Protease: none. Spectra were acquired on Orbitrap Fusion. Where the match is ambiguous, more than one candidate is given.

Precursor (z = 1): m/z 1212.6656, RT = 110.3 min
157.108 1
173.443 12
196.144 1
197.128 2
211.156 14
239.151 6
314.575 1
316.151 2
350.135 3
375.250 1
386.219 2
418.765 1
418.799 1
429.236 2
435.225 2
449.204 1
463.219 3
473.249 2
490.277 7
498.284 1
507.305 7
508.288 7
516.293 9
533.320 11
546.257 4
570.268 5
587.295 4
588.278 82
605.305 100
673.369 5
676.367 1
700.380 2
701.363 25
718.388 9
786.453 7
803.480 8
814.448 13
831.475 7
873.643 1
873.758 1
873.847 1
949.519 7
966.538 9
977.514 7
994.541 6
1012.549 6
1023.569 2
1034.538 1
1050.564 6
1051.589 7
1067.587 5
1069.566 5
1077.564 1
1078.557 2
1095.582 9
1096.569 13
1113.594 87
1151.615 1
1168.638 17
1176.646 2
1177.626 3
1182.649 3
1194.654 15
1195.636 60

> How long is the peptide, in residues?
It has 10 residues.

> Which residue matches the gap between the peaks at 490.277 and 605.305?
The separation is 115.028, consistent with aspartate (D) at residue mass 115.027.

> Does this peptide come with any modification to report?
The answer is no.

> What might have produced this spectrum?
RVFSDIIYTV
How sure: firm, 99%
Alternatives: n/a

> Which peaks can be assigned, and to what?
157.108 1 unassigned
173.443 12 unassigned
196.144 1 unassigned
197.128 2 unassigned
211.156 14 unassigned
239.151 6 unassigned
314.575 1 unassigned
316.151 2 internal SDI
350.135 3 internal FSD
375.250 1 a3
386.219 2 unassigned
418.765 1 unassigned
418.799 1 unassigned
429.236 2 internal SDII
435.225 2 unassigned
449.204 1 internal VFSD
463.219 3 internal FSDI
473.249 2 unassigned
490.277 7 b4
498.284 1 unassigned
507.305 7 unassigned
508.288 7 unassigned
516.293 9 unassigned
533.320 11 unassigned
546.257 4 unassigned
570.268 5 unassigned
587.295 4 b5-H2O
588.278 82 b5-NH3
605.305 100 b5
673.369 5 unassigned
676.367 1 unassigned
700.380 2 b6-H2O
701.363 25 b6-NH3
718.388 9 b6
786.453 7 unassigned
803.480 8 a7
814.448 13 b7-NH3
831.475 7 b7
873.643 1 unassigned
873.758 1 unassigned
873.847 1 unassigned
949.519 7 unassigned
966.538 9 a8
977.514 7 b8-NH3
994.541 6 b8
1012.549 6 unassigned
1023.569 2 unassigned
1034.538 1 unassigned
1050.564 6 unassigned
1051.589 7 unassigned
1067.587 5 a9
1069.566 5 unassigned
1077.564 1 b9-H2O
1078.557 2 b9-NH3
1095.582 9 b9
1096.569 13 unassigned
1113.594 87 unassigned
1151.615 1 unassigned
1168.638 17 unassigned
1176.646 2 unassigned
1177.626 3 unassigned
1182.649 3 unassigned
1194.654 15 parent-H2O
1195.636 60 parent-NH3

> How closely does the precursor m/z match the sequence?
The calculated value is m/z 1212.6623, and the resulting error is +2.7 ppm.

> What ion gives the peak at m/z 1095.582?
Ion b9 is the peak at m/z 1095.582: the first 9 residues (RVFSDIIYT), charge 1+.